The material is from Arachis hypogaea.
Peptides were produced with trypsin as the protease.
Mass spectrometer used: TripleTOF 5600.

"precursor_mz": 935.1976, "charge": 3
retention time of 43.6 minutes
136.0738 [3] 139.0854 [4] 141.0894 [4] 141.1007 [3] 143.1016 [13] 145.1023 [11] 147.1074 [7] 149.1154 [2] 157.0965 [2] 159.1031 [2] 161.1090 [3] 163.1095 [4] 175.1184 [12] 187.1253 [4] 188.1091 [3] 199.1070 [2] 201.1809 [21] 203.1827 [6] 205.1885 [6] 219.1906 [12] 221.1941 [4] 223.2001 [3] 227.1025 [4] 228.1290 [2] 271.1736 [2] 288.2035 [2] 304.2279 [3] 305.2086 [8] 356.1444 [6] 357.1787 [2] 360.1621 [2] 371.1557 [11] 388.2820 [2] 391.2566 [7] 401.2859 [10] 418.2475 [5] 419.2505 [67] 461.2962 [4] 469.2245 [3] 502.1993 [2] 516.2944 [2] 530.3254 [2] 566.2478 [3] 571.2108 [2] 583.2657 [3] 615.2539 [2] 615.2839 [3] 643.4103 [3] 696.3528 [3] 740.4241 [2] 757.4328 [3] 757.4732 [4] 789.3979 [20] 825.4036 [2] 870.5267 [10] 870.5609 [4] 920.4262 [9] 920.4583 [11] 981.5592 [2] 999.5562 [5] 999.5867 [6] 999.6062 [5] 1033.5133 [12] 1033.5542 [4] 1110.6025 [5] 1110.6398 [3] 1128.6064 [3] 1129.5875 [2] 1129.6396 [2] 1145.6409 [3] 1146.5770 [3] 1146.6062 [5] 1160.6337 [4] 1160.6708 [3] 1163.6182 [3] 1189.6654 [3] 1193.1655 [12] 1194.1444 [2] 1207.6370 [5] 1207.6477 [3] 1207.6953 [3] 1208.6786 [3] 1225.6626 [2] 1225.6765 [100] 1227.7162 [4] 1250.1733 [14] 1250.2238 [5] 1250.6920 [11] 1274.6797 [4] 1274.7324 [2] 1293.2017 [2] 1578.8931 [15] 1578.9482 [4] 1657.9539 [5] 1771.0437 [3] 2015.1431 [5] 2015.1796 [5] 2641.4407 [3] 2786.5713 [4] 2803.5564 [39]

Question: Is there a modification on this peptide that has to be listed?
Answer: Yes. To be listed: an iTRAQ 8-plex tag on the N-terminus and an iTRAQ 8-plex tag on K9.

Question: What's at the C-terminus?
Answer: Arginine, R.

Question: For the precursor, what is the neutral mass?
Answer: Mass (neutral) 2802.571 Da, computed as (m/z − 1.00728) × 3.

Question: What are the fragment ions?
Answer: [(175.12, "y1"), (288.20, "y2"), (401.29, "y3"), (530.33, "y4"), (643.41, "y5"), (870.53, "y7"), (999.59, "y8"), (1128.61, "y9"), (1225.68, "y10"), (1657.95, "y11"), (1771.04, "y12"), (2015.18, "y14"), (1193.17, "y18(2+)"), (419.25, "b1"), (789.40, "b5"), (920.46, "b6"), (1033.51, "b7"), (1146.61, "b8"), (1578.89, "b9"), (271.17, "y2-NH3"), (740.42, "y6-NH3"), (981.56, "y8-H2O"), (1110.60, "y9-H2O"), (1207.65, "y10-H2O"), (1129.59, "b8-NH3"), (1250.17, "b17-NH3(2+)"), (391.26, "a1"), (2803.56, "p"), (199.11, "internal-PE-CO"), (227.10, "internal-PE"), (356.14, "internal-PEE"), (371.16, "internal-PSAD"), (469.22, "internal-PEEL"), (583.27, "internal-PEELN"), (696.35, "internal-PEELNL"), (305.21, "cleaved tag")]

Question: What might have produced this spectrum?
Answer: [+304.2054]-NPSADMLLK[+304.2054]PEELNLELIR
How sure: 99%

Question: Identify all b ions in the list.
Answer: b1, b5, b6, b7, b8 and b9.